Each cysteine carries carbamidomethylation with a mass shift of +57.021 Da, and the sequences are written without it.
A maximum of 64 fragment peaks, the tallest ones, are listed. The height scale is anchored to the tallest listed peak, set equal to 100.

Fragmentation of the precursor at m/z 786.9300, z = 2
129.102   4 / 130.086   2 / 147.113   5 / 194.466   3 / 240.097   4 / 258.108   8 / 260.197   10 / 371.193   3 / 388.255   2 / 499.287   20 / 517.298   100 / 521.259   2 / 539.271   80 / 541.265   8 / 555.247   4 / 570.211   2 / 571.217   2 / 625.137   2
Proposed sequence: KIAEKDEEIEQLK (confidence 0.75)
Peak identities: y1 (147.113); y2 (260.197); y3 (388.255); y4 (517.298); y1-H2O (129.102); y1-NH3 (130.086); y4-H2O (499.287); int(EQ-H2O) (240.097); int(EQ) (258.108); int(IEQ) (371.193)

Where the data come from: Taxon: Homo sapiens. Peptides were generated by digestion with trypsin. Fragmentation method: HCD.